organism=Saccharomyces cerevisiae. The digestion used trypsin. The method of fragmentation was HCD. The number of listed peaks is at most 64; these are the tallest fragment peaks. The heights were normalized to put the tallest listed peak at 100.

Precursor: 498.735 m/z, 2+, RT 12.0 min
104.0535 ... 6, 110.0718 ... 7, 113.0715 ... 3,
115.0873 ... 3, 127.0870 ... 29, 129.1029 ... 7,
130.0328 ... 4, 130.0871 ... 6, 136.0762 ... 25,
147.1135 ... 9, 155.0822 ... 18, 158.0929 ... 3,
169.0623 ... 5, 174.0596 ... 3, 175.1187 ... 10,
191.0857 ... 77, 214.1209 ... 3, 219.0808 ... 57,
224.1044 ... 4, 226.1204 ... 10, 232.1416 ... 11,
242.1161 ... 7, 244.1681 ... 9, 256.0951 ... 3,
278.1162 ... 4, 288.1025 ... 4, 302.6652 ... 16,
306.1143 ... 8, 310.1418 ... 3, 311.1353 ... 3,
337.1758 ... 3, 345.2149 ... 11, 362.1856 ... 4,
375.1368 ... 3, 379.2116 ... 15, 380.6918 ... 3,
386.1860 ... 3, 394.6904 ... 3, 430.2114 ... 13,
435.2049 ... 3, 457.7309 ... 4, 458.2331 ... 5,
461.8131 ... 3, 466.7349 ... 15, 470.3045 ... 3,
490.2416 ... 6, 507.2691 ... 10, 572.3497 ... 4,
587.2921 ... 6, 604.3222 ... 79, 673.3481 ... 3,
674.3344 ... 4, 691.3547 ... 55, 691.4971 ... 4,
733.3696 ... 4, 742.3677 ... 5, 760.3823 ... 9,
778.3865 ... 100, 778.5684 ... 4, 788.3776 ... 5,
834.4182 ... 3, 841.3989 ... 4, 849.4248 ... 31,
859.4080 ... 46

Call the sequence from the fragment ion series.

The neutral mass calculated from the precursor m/z 498.735 and charge 2+ is 995.455 Da.

For the y series, read from the C-terminus and start from water plus a proton (19.018):
y1 175.1187: +156.1009 = R
y2 232.1416: +57.0229 = G
y3 379.2116: +147.0700 = F
y4 507.2691: +128.0575 = Q
y5 604.3222: +97.0531 = P
y6 691.3547: +87.0325 = S
y7 778.3865: +87.0318 = S
y8 849.4248: +71.0383 = A
From: last y ion; to: whole peptide (MH+); difference: 147.04 = M(+15.99)

b series, N-terminal residue first, counted from a proton (1.007):
b2 219.0808: +218.0735 = a gap that could be A + M(+15.99), or M + S
b3 306.1143: +87.0335 = S

Spectrum assigned to M[Oxidation]ASSPQFGR (calc. 995.449 Da).

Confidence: 99%
Matched peaks: 778.39 -> y7, 604.32 -> y5, 191.09 -> a2, 219.08 -> b2, 691.35 -> y6, 849.42 -> y8, 155.08 -> b2-CH4SO, 302.67 -> y5++, 379.21 -> y3, 466.73 -> prec-CH4SO++, 430.21 -> PQFG internal, 232.14 -> y2, 226.12 -> PQ internal, 175.12 -> y1, 507.27 -> y4, 760.38 -> y7-H2O, 306.11 -> b3, 242.12 -> b3-CH4SO, 490.24 -> y4-NH3, 587.29 -> y5-NH3, 104.05 -> Imm-M, 288.10 -> b3-H2O, 362.19 -> y3-NH3, 278.12 -> a3, 674.33 -> y6-NH3, 337.18 -> y6-H2O++, 375.14 -> b4-H2O, 380.69 -> y7-H2O++, 673.35 -> y6-H2O, 158.09 -> y1-NH3